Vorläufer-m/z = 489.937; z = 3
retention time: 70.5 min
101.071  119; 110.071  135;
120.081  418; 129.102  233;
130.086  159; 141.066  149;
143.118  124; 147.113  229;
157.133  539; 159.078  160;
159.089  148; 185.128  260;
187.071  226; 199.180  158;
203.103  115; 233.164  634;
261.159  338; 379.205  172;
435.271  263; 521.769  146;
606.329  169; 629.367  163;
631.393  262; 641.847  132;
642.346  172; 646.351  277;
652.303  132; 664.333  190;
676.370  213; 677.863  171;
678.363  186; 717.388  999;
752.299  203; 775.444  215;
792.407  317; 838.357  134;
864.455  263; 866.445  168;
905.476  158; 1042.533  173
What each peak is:
157.13 → a_2
185.13 → b_2
129.10 → y_1-H2O
147.11 → y_1
664.33 → y_6
678.36 → y_12^2+ iso1
1042.53 → y_9
379.21 → y_3
642.35 → y_11^2+
677.86 → y_12^2+
130.09 → y_1-NH3
905.48 → y_8
521.77 → y_9^2+
110.07 → immonium H
101.07 → immonium Q
First choice: LALQHIQGDITMK
Confidence in the match: firm
Formula: C64H110N18O19S
Share of listed intensity explained: 32%
Precursor neutral mass: 1466.789 Da

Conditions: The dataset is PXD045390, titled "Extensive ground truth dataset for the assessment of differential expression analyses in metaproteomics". Digestion of the proteins employed trypsin. The instrument was Orbitrap Exploris 480, and the fragmentation method was HCD.